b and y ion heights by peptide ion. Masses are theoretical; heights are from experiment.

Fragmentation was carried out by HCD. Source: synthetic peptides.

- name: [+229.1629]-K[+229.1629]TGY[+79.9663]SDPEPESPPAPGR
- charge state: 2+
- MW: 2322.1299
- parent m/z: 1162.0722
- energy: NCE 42
175.119 <110> "y(1)"
329.193 <200> "y(3)"
400.230 <40> "y(4)"
497.283 <90> "y(5)"
587.428 <280> "b(1)"
594.336 <440> "y(6)"
681.368 <310> "y(7)"
688.476 <60> "b(2)"
708.844 <50> "b(8) 2+"
745.497 <40> "b(3)"
907.463 <480> "y(9)"
988.527 <20> "b(4)"
1075.559 <20> "b(5)"
1133.559 <999> "y(11)"
1190.586 <210> "b(6)"
1416.681 <30> "b(8)"
END

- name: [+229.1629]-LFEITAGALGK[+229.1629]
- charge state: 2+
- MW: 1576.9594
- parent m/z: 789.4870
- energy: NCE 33
343.254 <859> "b(1)"
376.276 <280> "y(1)"
433.297 <589> "y(2)"
490.323 <370> "b(2)"
546.381 <390> "y(3)"
617.418 <200> "y(4)"
618.363 <30> "y(10) 2+"
619.365 <999> "b(3)"
674.440 <709> "y(5)"
732.449 <639> "b(4)"
745.477 <559> "y(6)"
833.497 <380> "b(5)"
846.525 <899> "y(7)"
904.534 <290> "b(6)"
959.609 <430> "y(8)"
961.556 <200> "b(7)"
1032.593 <310> "b(8)"
1088.651 <300> "y(9)"
1145.677 <170> "b(9)"
1202.698 <70> "b(10)"
1235.720 <490> "y(10)"
END

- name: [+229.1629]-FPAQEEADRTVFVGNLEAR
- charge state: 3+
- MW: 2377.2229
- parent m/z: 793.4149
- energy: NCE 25
175.119 <110> "y(1)"
246.156 <639> "y(2)"
377.239 <450> "b(1)"
488.283 <20> "y(4)"
602.326 <20> "y(5)"
631.354 <659> "y(11) 2+"
637.322 <140> "b(9) 2+"
659.347 <60> "y(6)"
673.387 <20> "b(4)"
687.846 <30> "b(10) 2+"
688.868 <20> "y(12) 2+"
724.386 <260> "y(13) 2+"
737.380 <110> "b(11) 2+"
758.416 <80> "y(7)"
788.908 <230> "y(14) 2+"
802.430 <150> "b(5)"
810.915 <50> "b(12) 2+"
860.449 <110> "b(13) 2+"
888.960 <50> "b(14) 2+"
905.484 <90> "y(8)"
931.472 <160> "b(6)"
945.981 <90> "b(15) 2+"
1001.503 <739> "y(18) 2+"
1002.509 <260> "b(7)"
1004.552 <40> "y(9)"
1067.044 <999> "b(17) 2+"
1102.563 <140> "b(18) 2+"
1105.600 <90> "y(10)"
1117.536 <300> "b(8)"
END

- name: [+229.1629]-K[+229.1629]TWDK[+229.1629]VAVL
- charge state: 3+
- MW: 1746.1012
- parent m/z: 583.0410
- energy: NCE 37
132.102 <45> "y(1)"
231.170 <136> "y(2)"
294.218 <182> "b(1) 2+"
344.742 <182> "b(2) 2+"
437.781 <114> "b(3) 2+"
495.295 <999> "b(4) 2+"
587.428 <68> "b(1)"
673.924 <91> "b(5) 2+"
723.458 <91> "b(6) 2+"
758.534 <227> "y(5)"
758.976 <159> "b(7) 2+"
808.511 <23> "b(8) 2+"
873.561 <68> "y(6)"
874.555 <23> "b(3)"
989.582 <68> "b(4)"
1059.640 <45> "y(7)"
1160.688 <68> "y(8)"
END

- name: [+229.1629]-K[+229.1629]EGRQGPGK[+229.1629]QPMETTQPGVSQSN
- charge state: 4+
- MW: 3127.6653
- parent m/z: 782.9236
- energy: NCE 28
133.061 <40> "y(1)"
220.093 <150> "y(2)"
348.151 <40> "y(3)"
435.183 <80> "y(4)"
585.359 <20> "b(10) 3+"
688.326 <210> "y(7)"
704.405 <40> "b(13) 3+"
738.087 <20> "b(14) 3+"
771.770 <70> "b(15) 3+"
814.456 <999> "b(16) 3+"
865.814 <250> "b(18) 3+"
898.837 <619> "b(19) 3+"
927.848 <240> "b(20) 3+"
970.534 <170> "b(21) 3+"
999.545 <20> "b(22) 3+"
1221.181 <20> "b(16) 2+"
END

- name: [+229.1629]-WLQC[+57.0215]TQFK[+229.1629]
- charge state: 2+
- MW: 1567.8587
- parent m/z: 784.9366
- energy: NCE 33
376.276 <579> "y(1)"
416.250 <999> "b(1)"
523.344 <390> "y(2)"
529.334 <659> "b(2)"
651.403 <250> "y(3)"
657.392 <420> "b(3)"
752.450 <330> "y(4)"
817.423 <210> "b(4)"
912.481 <460> "y(5)"
918.471 <120> "b(5)"
1040.540 <460> "y(6)"
1046.529 <220> "b(6)"
1153.624 <450> "y(7)"
1193.598 <160> "b(7)"
END